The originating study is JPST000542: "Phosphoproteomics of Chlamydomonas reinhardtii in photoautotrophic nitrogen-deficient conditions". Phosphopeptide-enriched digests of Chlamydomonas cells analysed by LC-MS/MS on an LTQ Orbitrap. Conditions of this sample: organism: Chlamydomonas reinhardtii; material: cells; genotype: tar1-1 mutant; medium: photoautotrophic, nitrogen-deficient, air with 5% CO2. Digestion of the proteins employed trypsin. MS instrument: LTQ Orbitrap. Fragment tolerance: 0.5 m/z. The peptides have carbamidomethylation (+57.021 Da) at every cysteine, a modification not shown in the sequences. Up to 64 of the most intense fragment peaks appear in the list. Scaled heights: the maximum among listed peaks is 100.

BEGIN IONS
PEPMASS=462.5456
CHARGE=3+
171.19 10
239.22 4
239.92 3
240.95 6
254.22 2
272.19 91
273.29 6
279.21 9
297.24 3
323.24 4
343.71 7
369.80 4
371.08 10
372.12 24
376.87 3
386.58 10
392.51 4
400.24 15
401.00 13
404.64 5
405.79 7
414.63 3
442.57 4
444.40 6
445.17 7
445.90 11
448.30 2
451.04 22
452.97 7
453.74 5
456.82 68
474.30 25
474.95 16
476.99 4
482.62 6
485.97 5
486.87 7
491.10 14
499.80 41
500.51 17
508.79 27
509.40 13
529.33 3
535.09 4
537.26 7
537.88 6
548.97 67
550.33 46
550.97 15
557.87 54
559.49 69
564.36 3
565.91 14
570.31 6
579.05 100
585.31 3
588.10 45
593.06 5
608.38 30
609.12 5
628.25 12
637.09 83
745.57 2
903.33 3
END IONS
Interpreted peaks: y2 or b3 272.19; y10^2 637.09; y9-H3PO4^2 559.49; precursor-H2O^3 456.82; b9-H2O^2 or y8-H2O^2 548.97; y8^2 or b9^2 557.87; y10-H3PO4^2 588.10; y9^2 608.38; b9-H3PO4^2 or y8-H3PO4^2 508.79; y7^2 474.30; b2 171.19; y4^2 279.21; y5^2 343.71; b8-H3PO4^2 444.40
Best hit: LGTS(+79.97)FNEREPR, 0.95
Elemental formula: C55H89N18O22P
Intensity explained: 52%
Bonds covered: 5 of 10
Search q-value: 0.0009
Order not fixed by the main ion series: T3-S4, F5-N6, R8-R11